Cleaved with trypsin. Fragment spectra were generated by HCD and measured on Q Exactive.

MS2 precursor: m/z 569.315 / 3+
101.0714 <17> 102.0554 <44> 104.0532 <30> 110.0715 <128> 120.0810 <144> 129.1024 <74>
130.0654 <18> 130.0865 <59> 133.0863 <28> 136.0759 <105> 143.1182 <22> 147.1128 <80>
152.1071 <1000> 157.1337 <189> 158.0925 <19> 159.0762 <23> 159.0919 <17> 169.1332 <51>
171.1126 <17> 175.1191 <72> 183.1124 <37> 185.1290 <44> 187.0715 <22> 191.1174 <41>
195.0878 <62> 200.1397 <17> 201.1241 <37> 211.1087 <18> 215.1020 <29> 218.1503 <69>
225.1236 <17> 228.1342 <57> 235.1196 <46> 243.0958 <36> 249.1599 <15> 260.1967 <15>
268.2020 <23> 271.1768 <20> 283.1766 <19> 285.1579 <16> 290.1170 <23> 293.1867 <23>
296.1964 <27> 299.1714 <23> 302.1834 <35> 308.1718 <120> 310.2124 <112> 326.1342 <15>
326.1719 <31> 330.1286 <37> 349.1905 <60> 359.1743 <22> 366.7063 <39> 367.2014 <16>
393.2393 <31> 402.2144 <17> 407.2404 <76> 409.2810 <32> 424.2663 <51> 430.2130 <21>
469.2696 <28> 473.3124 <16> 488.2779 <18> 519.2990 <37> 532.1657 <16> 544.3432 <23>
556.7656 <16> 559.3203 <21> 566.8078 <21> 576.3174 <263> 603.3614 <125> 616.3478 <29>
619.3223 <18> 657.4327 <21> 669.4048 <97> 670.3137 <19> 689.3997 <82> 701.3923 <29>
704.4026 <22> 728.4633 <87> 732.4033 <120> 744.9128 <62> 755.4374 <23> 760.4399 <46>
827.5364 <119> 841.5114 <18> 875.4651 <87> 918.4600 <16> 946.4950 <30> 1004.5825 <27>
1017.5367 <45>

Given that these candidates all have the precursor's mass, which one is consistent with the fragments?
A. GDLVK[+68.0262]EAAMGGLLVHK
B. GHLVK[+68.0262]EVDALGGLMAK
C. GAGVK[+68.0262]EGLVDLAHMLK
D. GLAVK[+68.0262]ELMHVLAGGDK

Option B. b and y ions that find a matching peak: 1 for A, 17 for B, 3 for C and 2 for D.

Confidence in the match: 99%
Ions assigned: 102.0554 (Imm-E); 104.0532 (Imm-M); 110.0715 (Imm-H); 129.1024 (y1-H2O); 130.0865 (y1-NH3); 147.1128 (y1); 195.0878 (b2); 200.1397 (y2-H2O); 201.1241 (y2-NH3); 218.1503 (y2); 228.1342 (internal LGG); 299.1714 (internal ALGG); 302.1834 (b5 2+); 308.1718 (b3); 349.1905 (y3); 359.1743 (internal GGLM); 366.7063 (b6 2+); 407.2404 (b4); 409.2810 (internal LVK[+68.0262]); 519.2990 (y5); 576.3174 (y6); 603.3614 (b5); 689.3997 (y7); 732.4033 (b6); 760.4399 (y8); 875.4651 (y9); 946.4950 (b8); 1017.5367 (b9)